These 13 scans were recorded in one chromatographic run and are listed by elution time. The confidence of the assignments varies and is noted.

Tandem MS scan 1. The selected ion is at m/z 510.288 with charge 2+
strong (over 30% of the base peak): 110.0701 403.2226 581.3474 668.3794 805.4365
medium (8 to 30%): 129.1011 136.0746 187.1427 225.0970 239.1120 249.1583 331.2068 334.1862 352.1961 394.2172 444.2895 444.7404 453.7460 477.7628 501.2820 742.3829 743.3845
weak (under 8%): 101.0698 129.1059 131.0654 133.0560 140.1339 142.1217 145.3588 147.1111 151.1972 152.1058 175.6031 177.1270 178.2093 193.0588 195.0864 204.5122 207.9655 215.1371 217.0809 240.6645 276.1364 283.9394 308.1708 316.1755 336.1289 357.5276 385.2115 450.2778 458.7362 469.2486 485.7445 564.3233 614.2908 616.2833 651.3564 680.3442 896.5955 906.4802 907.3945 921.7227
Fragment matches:
668.38 → y5
403.22 → y6++
110.07 → imm(H)
581.35 → y4
805.44 → y6
394.22 → y6-H2O++
453.75 → y7++
444.74 → y7-H2O++
444.29 → y3
239.11 → int(TH)
225.10 → int(HS)
501.28 → parent-H2O++
331.21 → y2
187.14 → a2
334.19 → b3-H2O
352.20 → b3
906.48 → y7
215.14 → b2
651.36 → y5-NH3
564.32 → y4-NH3
101.07 → imm(Q)
First choice: LTHSHLQR(me2) (confidence 0.90)
Modified residues: dimethylation on R8 | From protein: beta-N-acetylhexosaminidase (Fjoh_4808, A5FAG5) | Protein positions: 508-515 | Residues the ladder does not order: Q7-R8

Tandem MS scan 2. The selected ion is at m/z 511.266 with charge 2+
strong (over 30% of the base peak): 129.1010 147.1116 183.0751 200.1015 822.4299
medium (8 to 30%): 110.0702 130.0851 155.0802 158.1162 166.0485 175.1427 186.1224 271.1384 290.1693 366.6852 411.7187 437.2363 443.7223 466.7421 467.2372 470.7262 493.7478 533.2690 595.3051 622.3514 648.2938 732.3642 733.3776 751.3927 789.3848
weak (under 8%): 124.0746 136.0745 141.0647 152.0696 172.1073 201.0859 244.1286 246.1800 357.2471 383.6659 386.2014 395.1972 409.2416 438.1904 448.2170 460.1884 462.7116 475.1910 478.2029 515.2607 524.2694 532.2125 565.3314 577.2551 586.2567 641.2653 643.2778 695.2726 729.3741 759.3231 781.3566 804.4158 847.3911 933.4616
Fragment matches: nothing assigned
First choice: none found

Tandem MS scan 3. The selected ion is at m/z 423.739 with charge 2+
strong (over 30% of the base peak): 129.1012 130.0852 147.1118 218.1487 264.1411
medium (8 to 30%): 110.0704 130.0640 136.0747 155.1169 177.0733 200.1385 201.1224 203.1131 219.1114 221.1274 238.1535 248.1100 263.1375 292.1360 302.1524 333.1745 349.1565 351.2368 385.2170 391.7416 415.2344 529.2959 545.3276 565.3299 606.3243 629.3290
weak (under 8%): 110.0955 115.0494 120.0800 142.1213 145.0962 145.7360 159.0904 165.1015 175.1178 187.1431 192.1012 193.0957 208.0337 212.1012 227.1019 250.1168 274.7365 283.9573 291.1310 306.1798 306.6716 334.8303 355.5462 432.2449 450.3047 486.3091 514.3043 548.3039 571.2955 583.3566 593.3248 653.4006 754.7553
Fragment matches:
218.15 → y2
129.10 → y1-H2O
147.11 → y1
130.09 → y1-NH3
629.33 → b5
415.23 → b3
302.15 → b2
201.12 → y2-NH3
545.33 → y5
200.14 → y2-H2O
333.17 → y3
432.24 → y4
514.30 → b4
486.31 → a4
First choice: (ac)-MKLVDAK (confidence 0.90)
Modified residues: acetylation on the N-terminus | From protein: SusC-like TonB-dependent receptor (Fjoh_0403, A5FMY7) | Protein positions: 1025-1031 | Residues the ladder does not order: M1-K2

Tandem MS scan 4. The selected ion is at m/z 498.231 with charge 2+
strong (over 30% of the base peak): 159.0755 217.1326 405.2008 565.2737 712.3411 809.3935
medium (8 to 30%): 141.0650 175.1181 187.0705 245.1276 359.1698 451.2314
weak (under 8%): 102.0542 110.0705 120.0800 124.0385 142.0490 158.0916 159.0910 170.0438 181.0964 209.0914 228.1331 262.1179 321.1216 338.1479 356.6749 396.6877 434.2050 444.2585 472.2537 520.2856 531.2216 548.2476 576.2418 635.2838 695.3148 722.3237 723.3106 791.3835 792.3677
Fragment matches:
712.34 → y5
809.39 → y6
565.27 → y4
405.20 → y6++
217.13 → int(PF-CO)
159.08 → a2
187.07 → b2
451.23 → y3
245.13 → int(PF)
359.17 → int(PFN)
175.12 → y1
548.25 → y4-NH3
338.15 → y2
792.37 → y6-NH3
695.31 → y5-NH3
120.08 → imm(F)
396.69 → y6-NH3++
102.05 → imm(E)
321.12 → y2-NH3
434.21 → y3-NH3
635.28 → int(PFNLM(diox))
262.12 → int(FN)
472.25 → int(PFNL)
158.09 → y1-NH3
356.67 → y5++
228.13 → int(NL)
First choice: GEPFNLM(diox)R (confidence 0.90)
Modified residues: dioxidation on M7 | From protein: Xaa-Pro aminopeptidase (Fjoh_0688, A5FM47) | Protein positions: 408-415 | Residues the ladder does not order: G1-E2

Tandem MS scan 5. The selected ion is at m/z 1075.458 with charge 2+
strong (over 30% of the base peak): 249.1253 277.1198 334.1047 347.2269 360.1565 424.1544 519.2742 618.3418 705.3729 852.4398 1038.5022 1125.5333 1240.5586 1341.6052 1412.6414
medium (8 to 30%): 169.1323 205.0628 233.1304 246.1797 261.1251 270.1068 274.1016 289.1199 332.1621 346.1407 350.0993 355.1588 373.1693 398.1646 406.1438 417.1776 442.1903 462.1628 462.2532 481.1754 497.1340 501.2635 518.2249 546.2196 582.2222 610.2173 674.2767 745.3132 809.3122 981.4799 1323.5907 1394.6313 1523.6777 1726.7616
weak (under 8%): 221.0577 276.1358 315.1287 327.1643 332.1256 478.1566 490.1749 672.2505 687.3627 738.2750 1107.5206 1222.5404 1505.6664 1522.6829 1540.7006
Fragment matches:
519.27 → y5
424.15 → b3
705.37 → y7
249.13 → a2
1125.53 → y11
1341.61 → y13
360.16 → b3-CH4SO
852.44 → y8
618.34 → y6
1412.64 → y14
277.12 → b2
1240.56 → y12
334.10 → int(M(ox)GE)
1038.50 → y10
347.23 → y3
233.13 → int(IM(ox)-CO)
205.06 → int(M(ox)G)
274.10 → int(SGE)
261.13 → int(IM(ox))
481.18 → b4
610.22 → b5
1523.68 → y15-NH3
546.22 → b5-CH4SO
246.18 → y2
462.25 → y4
582.22 → a5
1394.63 → y14-H2O
674.28 → b6-CH4SO
1726.76 → y17
462.16 → int(M(ox)GEQ)
373.17 → int(VGDT)
417.18 → b4-CH4SO
501.26 → y5-H2O
1323.59 → y13-H2O
745.31 → b7-CH4SO
981.48 → y9
809.31 → b7
406.14 → b3-H2O
738.28 → b6
1107.52 → y11-H2O
1540.70 → y15
315.13 → int(GEQ)
1522.68 → y15-H2O
1222.54 → y12-H2O
687.36 → y7-H2O
First choice: M(diox)IM(ox)GEQATDSGEFSVGDTVK (confidence 0.90)
Modified residues: dioxidation on M1 and oxidation on M3 | From protein: Energy-dependent translational throttle protein EttA (ettA, A5FFT5) | Protein positions: 377-396 | Residues the ladder does not order: M1-I2, V19-K20

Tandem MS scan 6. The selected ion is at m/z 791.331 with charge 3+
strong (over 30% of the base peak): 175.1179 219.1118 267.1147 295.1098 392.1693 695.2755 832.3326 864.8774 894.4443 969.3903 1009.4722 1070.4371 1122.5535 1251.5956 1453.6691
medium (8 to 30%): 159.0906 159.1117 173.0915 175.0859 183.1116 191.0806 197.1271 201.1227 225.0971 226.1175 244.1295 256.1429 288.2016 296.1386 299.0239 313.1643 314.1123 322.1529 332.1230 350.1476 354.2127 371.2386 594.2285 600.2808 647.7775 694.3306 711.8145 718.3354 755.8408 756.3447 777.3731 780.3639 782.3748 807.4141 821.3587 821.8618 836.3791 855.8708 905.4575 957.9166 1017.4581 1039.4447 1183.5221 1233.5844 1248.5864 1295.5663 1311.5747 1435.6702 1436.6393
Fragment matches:
267.11 → a2
392.17 → y3
832.33 → y7
1070.44 → y9
295.11 → b2
969.39 → y8
175.12 → y1
864.88 → y15++
695.28 → y6
159.09 → imm(W)
1183.52 → y10
1311.57 → y11
711.81 → y12-NH3++
957.92 → y16++
322.15 → int(YW-CO)
350.15 → int(YW)
1039.44 → y17++
821.86 → y14++ isotope
594.23 → y5
855.87 → y15-H2O++
647.78 → y11-NH3++
821.36 → y14++
756.34 → y13++ isotope
755.84 → y13++
First choice: YMYWSMAQQLTHHTSN(deam)GC(cam)R (confidence 0.98)
Modified residues: deamidation on N16 and carbamidomethylation on C18 | From protein: fumarylacetoacetase (Fjoh_3411, A5FED7) | Protein positions: 329-347 | Residues the ladder does not order: Y1-M2, A7-Q8, S15-N16, G17-C18

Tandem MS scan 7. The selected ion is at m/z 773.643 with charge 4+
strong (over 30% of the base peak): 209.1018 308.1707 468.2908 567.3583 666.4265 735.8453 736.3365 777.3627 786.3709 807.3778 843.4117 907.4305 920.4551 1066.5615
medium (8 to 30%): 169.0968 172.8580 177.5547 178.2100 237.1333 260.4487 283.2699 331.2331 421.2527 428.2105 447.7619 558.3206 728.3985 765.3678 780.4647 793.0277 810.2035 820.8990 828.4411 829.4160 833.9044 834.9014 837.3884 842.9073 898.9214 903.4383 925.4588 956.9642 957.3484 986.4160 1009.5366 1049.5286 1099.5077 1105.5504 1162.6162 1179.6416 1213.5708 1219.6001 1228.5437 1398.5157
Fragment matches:
907.43 → b15++
1066.56 → y10
468.29 → y4
567.36 → y5
843.41 → b14++ isotope
786.37 → b13++
308.17 → int(VHA)
735.85 → b12++
209.10 → int(HA)
777.36 → b13-H2O++
666.43 → y6
842.91 → b14++
898.92 → b15-NH3++
956.96 → b16++
421.25 → int(VHAI)
331.23 → y3
1179.64 → y11
1009.54 → y9
1049.53 → y10-NH3
833.90 → b14-H2O++
237.13 → int(VH)
780.46 → y7
1162.62 → y11-NH3
447.76 → y8++
1213.57 → b21++
828.44 → b7
First choice: KTENIEILM(diox)NHDTLEVLGDNNVVHAIK (confidence 0.85) / other (confidence 0.15)
Modified residues: dioxidation on M9 | From protein: Thioredoxin reductase (Fjoh_0199, A5FNI6) | Protein positions: 197-223 | Residues the ladder does not order: K1-I7, L8-D12, A25-K27

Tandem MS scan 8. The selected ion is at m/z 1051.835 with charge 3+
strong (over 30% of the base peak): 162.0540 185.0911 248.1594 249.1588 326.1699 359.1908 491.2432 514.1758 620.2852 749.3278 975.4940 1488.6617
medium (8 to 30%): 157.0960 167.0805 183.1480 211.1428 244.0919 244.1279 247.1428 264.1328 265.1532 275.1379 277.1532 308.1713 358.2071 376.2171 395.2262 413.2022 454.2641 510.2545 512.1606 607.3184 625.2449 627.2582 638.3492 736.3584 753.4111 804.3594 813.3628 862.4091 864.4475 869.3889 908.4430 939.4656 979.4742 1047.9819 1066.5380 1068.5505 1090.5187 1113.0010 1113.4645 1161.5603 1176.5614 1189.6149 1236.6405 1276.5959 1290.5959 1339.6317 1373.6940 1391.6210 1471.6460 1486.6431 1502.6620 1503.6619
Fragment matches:
249.16 → a2
1488.66 → y13
359.19 → y3-NH3
185.09 → int(PS)
248.16 → y2
514.18 → int(PDDAD)
749.33 → y6
491.24 → y4
975.49 → y8
620.29 → y5
862.41 → y7
183.15 → int(LP-CO)
157.10 → int(PS-CO)
277.15 → b2
376.22 → y3
358.21 → y3-H2O
167.08 → int(PS-H2O)
627.26 → int(PDDADL)
1161.56 → y10
1471.65 → y13-NH3
1090.52 → y9
211.14 → int(LP)
1391.62 → y12
308.17 → int(GIH)
244.09 → int(DQ)
804.36 → y14-H2O++
939.47 → b17++
813.36 → y14++
1176.56 → y21++
1047.98 → y19++
244.13 → int(DK)
First choice: YLPSP(ox)LDKEGIEGIHPDDADLLEEDQTK (confidence 0.35) / YLP(ox)SPLDKEGIEGIHPDDADLLEEDQTK (confidence 0.35) / other (confidence 0.30)
The doubt is over which residue is modified.

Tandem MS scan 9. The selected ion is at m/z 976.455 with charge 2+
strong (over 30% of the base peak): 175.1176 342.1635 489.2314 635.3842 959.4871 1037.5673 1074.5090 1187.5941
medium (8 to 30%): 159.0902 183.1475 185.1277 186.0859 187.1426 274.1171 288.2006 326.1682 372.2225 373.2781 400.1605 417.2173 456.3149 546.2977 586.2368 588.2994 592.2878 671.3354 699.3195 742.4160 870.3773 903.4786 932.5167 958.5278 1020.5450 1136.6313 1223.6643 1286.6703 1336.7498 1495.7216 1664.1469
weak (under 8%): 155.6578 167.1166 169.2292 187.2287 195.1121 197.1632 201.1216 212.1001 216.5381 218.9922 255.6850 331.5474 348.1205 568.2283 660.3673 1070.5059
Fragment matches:
959.49 → y10
175.12 → y1
1074.51 → y11
1187.59 → y12
1286.67 → y13
186.09 → b2
288.20 → y2
546.30 → y6
First choice: ANAYDMVLN(deam)GNEIGGGSIR (confidence 0.90)
Modified residues: deamidation on N9 | From protein: Aspartate--tRNA ligase (aspS, A5FKJ2) | Protein positions: 468-486 | Residues the ladder does not order: A1-N2, A3-M6, G10-I13, G14-S17

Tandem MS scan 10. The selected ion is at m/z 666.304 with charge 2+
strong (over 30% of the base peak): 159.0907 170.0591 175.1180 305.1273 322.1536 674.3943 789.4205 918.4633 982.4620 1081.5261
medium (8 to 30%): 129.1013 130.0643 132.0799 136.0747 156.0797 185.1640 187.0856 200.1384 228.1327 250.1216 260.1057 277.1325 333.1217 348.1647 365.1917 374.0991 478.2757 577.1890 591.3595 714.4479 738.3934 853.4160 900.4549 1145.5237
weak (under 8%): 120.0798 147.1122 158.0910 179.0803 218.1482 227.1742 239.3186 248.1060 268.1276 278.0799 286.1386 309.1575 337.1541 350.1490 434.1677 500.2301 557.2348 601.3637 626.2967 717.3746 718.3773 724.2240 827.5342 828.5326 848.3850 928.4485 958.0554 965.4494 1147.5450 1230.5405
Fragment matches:
918.46 → y7-CH4SO
159.09 → imm(W)
1081.53 → y8-CH4SO
322.15 → a2
674.39 → y5-CH4SO
789.42 → y6-CH4SO
982.46 → y7
175.12 → y1
365.19 → y2
1145.52 → y8
478.28 → y3
348.16 → y2-NH3
738.39 → y5
853.42 → y6
136.07 → imm(Y)
591.36 → y4
158.09 → y1-NH3
350.15 → b2
First choice: WYEDM(ox)LLW(kyn)R (confidence 0.90)
Modified residues: oxidation on M5 and oxidation to kynurenine on W8 | From protein: Pyruvate dehydrogenase E1 component subunit alpha (pdhA, A5FJN8) | Protein positions: 12-20 | Residues the ladder does not order: none

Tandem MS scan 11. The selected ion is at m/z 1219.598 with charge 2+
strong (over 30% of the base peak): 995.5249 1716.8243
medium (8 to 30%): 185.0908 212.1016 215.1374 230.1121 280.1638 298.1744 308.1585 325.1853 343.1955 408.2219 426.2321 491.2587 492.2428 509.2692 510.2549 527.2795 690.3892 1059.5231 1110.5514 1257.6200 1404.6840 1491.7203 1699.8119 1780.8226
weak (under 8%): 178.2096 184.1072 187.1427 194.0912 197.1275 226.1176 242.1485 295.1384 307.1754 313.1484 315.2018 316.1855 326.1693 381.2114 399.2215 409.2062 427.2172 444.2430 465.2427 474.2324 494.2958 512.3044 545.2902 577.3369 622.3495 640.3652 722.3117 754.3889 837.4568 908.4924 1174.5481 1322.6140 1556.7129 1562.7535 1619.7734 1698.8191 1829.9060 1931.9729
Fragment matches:
1716.82 → y16-CH4SO
995.52 → y9-CH4SO
325.19 → b3-H2O
298.17 → int(TIT-H2O)
212.10 → b2-H2O
1780.82 → y16
230.11 → b2
527.28 → b5-H2O
343.20 → b3
1059.52 → y9
1491.72 → y13-CH4SO
1404.68 → y12-CH4SO
426.23 → b4-H2O
1110.55 → y10-CH4SO
690.39 → y6-CH4SO
1257.62 → y11-CH4SO
1829.91 → y17-CH4SO
427.22 → b4-NH3
1619.77 → y15-CH4SO
1562.75 → y14-CH4SO
908.49 → y8-CH4SO
316.19 → int(TIT)
640.37 → b6-H2O
226.12 → int(PGA)
837.46 → y7-CH4SO
313.15 → int(PGAS)
444.24 → b4
1174.55 → y10
326.17 → b3-NH3
545.29 → b5
754.39 → y6
315.20 → a3
First choice: QTITTLPGASFFDSAFSFGM(ox)IR(me2) (confidence 0.35) / other (confidence 0.65)

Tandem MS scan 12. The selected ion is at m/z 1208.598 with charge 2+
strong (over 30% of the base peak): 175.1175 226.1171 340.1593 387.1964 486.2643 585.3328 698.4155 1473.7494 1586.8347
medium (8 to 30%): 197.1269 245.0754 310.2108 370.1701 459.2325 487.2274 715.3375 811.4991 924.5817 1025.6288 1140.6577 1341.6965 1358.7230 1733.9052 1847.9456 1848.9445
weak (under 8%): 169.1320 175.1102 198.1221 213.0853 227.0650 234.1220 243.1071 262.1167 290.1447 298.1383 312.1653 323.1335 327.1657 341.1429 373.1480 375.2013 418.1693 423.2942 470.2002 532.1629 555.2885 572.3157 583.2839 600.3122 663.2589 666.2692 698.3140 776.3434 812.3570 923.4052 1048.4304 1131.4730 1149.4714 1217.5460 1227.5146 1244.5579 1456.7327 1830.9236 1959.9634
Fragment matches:
387.20 → y3
486.26 → y4
175.12 → y1
585.33 → y5
226.12 → int(PQ)
340.16 → int(PQN)
1473.75 → y12
1586.83 → y13
698.42 → y6
1025.63 → y9
811.50 → y7
487.23 → int(PQNF)
1358.72 → y11
1341.70 → y11-NH3
370.17 → y3-NH3
245.08 → b2
1733.91 → y14
1848.94 → y15 isotope
715.34 → int(PQNFLD)
1140.66 → y10
1847.95 → y15
197.13 → int(VP)
924.58 → y8
198.12 → int(PQ-CO)
227.07 → b2-H2O
243.11 → int(QN)
600.31 → int(PQNFL)
169.13 → int(VP-CO)
375.20 → int(NFL)
1456.73 → y12-NH3
1830.92 → y15-NH3
262.12 → int(NF)
213.09 → int(PD)
666.27 → b6-NH3
812.36 → b7-H2O
234.12 → int(NF-CO)
290.14 → y2
First choice: EDVPQNFLDW(diox)DTILIVVPDR (confidence 0.90)
Modified residues: dioxidation on W10 | From protein: Uncharacterized protein (Fjoh_3379, A5FEH8) | Protein positions: 42-61 | Residues the ladder does not order: E1-D2, V3-Q5

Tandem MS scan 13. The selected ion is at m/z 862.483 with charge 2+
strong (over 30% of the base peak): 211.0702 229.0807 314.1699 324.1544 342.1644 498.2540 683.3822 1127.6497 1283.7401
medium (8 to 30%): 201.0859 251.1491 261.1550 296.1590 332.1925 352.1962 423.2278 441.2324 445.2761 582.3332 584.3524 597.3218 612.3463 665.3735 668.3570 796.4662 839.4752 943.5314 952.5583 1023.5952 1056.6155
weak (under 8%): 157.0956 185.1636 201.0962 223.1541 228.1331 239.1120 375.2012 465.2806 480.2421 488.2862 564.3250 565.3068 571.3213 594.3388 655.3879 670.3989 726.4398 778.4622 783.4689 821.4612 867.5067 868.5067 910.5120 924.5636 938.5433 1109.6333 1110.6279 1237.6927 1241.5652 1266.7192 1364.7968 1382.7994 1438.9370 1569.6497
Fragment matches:
229.08 → b2
211.07 → b2-H2O
342.16 → b3
324.15 → b3-H2O
498.25 → b5
314.17 → a3
683.38 → y6
1283.74 → y12
1127.65 → y10
201.09 → a2
796.47 → y7
582.33 → y5
441.23 → b4
943.53 → y8
597.32 → b6
332.19 → y3
352.20 → int(LTH)
1056.62 → y9
251.15 → int(HL)
668.36 → b7
445.28 → y4
665.37 → y6-H2O
261.16 → y2
228.13 → int(GVA)
1382.80 → y13
239.11 → int(TH)
480.24 → b5-H2O
465.28 → int(LTHL)
564.33 → y10++
1110.63 → y10-NH3
565.31 → y5-NH3
1266.72 → y12-NH3
1109.63 → y10-H2O
1364.80 → y13-H2O
157.10 → int(VG)
223.15 → int(HL-CO)
First choice: (+26)-DSLVGVALFLTHLANK (confidence 0.90)
Modified residues: an acetaldehyde adduct on the N-terminus | From protein: Phosphomannomutase (Fjoh_4504, A5FBA9) | Protein positions: 347-362 | Residues the ladder does not order: D1-S2, N15-K16

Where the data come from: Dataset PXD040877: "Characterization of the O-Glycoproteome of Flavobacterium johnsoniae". The sample was prepared from Flavobacterium johnsoniae UW101. Sample details: strain: UW101; material: soluble fraction; extract: SDS-PAGE gel bands, trypsin digest. Proteins were digested with trypsin. Instrument used: Orbitrap Fusion Lumos.